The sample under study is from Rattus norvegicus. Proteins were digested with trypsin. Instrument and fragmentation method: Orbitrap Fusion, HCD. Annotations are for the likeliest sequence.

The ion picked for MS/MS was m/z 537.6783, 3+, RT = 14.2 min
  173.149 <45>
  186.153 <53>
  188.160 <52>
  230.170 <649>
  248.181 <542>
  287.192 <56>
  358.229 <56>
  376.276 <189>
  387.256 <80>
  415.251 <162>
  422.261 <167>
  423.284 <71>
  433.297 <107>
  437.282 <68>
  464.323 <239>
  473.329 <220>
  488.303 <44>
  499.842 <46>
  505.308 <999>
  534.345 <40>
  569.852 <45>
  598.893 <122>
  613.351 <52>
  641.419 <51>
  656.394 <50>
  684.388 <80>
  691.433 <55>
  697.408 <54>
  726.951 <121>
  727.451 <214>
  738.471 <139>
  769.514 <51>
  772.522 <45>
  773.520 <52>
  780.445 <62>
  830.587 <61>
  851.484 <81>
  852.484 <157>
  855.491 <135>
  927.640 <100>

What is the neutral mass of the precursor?
The m/z less the proton mass (1.00728), all multiplied by 3, is 1610.013 Da.

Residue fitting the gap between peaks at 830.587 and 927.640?
The gap is 97.053, which matches proline (P), residue mass 97.053.

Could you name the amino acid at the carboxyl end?
Lysine, written K.

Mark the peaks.
* 230.170 = intact tag
* 287.192 = b1
* 376.276 = y1
* 387.256 = a2
* 415.251 = b2
* 464.323 = y4++
* 499.842 = y5++
* 598.893 = y7++
* 613.351 = b4
* 656.394 = a5
* 684.388 = b5
* 830.587 = y3
* 927.640 = y4

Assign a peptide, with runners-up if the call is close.
[TMT6plex]-GQPTAPPK[TMT6plex]K[TMT6plex], 95%

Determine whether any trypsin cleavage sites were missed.
1, located after K8.

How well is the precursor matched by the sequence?
Referenced to the computed m/z of 537.6781, the error is +0.4 ppm.

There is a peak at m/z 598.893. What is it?
Peak at m/z 598.893, assigned y7++: the last 7 residues (PTAPPKK), charge 2+.

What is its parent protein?
G protein-coupled receptor kinase 6 (Grk6, P97711), residues 541 to 549 (not unique: other genes encoding it, 1).